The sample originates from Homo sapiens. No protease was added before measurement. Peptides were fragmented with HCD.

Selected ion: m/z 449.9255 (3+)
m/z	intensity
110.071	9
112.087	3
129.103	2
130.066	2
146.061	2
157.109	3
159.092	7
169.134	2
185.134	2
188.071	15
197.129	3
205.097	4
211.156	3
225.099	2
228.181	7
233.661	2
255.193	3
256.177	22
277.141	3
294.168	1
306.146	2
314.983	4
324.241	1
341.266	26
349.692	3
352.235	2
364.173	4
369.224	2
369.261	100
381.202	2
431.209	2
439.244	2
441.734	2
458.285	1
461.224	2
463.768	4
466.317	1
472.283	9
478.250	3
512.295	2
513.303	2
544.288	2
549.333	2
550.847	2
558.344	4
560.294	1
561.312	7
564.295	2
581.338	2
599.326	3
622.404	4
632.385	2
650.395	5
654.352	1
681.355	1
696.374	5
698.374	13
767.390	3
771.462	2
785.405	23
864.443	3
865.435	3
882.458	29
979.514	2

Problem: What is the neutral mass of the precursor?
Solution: 1346.755 Da = 3 × (m/z − 1.00728).

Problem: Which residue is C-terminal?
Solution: Tryptophan, written W.

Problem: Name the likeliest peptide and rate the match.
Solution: RVLPPSHRVTW
Est. probability: 0.99
Other contenders: n/a

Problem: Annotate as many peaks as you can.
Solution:
205.097: y1
306.146: y2
561.312: y4
698.374: y5
349.692: y5++
785.405: y6
882.458: y7
441.734: y7++
979.514: y8
256.177: b2
369.261: b3
185.134: b3++
466.317: b4
233.661: b4++
650.395: b6
472.283: b8++
544.288: y4-NH3
681.355: y5-NH3
767.390: y6-H2O
864.443: y7-H2O
865.435: y7-NH3
352.235: b3-NH3
632.385: b6-H2O
463.768: b8-NH3++
513.303: b9-NH3++
228.181: a2
341.266: a3
622.404: a6
225.099: int SH
294.168: int HR
381.202: int SHR
478.250: int PSHR
110.071: imm. H
112.087: imm. R-NH3
159.092: imm. W

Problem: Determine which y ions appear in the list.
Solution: y1, y2, y4, y5, y6, y7 and y8.

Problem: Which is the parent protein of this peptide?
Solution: Proto-oncogene vav (VAV1, P15498), residues 15 to 25.

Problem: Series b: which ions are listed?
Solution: b2, b3, b4, b6 and b8.